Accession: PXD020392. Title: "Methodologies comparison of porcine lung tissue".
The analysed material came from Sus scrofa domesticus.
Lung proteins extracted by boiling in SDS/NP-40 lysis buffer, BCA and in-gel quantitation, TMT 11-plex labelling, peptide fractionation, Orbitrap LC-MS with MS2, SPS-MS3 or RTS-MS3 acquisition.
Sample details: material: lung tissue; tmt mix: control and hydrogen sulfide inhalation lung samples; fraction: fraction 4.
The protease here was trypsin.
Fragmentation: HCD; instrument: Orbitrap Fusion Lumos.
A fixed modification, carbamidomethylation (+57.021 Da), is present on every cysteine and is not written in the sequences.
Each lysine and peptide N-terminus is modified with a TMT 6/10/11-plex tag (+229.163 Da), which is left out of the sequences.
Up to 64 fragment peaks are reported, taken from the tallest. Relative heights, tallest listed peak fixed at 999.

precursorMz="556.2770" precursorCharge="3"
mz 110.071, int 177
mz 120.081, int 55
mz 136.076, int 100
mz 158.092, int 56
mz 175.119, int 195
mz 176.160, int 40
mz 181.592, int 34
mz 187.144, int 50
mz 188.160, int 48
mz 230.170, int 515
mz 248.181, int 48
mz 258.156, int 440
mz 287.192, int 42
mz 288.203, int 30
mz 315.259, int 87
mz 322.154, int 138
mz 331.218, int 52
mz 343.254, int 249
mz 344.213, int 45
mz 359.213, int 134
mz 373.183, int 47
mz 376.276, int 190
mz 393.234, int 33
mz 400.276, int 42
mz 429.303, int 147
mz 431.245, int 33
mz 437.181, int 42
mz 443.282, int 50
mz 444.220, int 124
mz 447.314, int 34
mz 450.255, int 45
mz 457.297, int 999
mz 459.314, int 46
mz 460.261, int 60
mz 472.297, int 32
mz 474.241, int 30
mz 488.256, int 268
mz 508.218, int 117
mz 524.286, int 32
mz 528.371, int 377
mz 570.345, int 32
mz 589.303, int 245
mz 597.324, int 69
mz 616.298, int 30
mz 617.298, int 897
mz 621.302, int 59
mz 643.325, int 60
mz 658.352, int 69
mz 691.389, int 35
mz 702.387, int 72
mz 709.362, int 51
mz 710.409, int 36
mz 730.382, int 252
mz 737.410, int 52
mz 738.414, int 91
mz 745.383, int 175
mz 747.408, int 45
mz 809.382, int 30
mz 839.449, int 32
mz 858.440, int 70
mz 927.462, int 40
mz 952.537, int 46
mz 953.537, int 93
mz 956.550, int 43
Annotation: {"617.30": "b3", "230.17": "tag ion", "258.16": "y2-CH4SO", "488.26": "b2", "730.38": "b4", "589.30": "a3", "175.12": "y1", "745.38": "y7-CH4SO", "322.15": "y2", "359.21": "b1", "444.22": "y4-CH4SO", "508.22": "y4", "702.39": "a4", "858.44": "b5", "658.35": "y6-CH4SO", "460.26": "a2", "621.30": "y5", "158.09": "y1-NH3", "331.22": "a1", "373.18": "y3-CH4SO", "437.18": "y3", "927.46": "b6-H2O", "809.38": "y7"}
First choice: EEELQSTLADM(+15.99)R
Reliability: 0.99
Close rivals: none
Mass error: +0.5 ppm; Matched intensity: 52%; Bonds covered: 10 of 11